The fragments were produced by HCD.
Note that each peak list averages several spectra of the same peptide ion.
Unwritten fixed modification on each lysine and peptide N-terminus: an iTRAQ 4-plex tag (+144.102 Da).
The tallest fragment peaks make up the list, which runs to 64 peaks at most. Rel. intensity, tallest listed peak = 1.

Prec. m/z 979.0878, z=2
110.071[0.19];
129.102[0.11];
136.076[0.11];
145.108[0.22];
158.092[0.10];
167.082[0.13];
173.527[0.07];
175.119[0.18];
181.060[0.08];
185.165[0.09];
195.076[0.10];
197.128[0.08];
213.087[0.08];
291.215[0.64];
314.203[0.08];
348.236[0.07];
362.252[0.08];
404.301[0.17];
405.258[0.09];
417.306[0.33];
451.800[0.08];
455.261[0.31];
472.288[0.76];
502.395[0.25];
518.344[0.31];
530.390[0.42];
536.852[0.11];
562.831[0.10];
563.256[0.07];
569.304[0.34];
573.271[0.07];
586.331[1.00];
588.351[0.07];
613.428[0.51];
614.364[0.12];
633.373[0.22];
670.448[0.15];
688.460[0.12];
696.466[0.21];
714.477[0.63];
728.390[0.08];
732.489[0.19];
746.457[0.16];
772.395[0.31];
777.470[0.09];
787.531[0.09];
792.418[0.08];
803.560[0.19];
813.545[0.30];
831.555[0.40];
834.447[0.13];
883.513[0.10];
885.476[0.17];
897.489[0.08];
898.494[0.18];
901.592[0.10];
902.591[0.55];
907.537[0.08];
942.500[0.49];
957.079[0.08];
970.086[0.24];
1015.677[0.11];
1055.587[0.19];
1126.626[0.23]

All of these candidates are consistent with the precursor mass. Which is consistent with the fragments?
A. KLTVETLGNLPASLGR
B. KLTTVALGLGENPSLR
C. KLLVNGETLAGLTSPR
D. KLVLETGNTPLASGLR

B, which is KLTTVALGLGENPSLR. Matching the b and y ions to the spectrum gives 3 for A, 15 for B, 3 for C and 3 for D.

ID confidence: 0.99
Fragment matches: whole tag at 145.11, y1-NH3 at 158.09, y1 at 175.12, b1 at 417.31, y4-NH3 at 455.26, y4 at 472.29, a2 at 502.40, b2 at 530.39, b8++ at 536.85, y5-NH3 at 569.30, y5 at 586.33, b3-H2O at 613.43, b4-H2O at 714.48, b4 at 732.49, y7 at 772.40, a5 at 803.56, b5-H2O at 813.55, b5 at 831.56, b15-NH3++ at 883.51, y8 at 885.48, b6 at 902.59, y9 at 942.50, parent-H2O++ at 970.09, b7 at 1015.68, y10 at 1055.59, y11 at 1126.63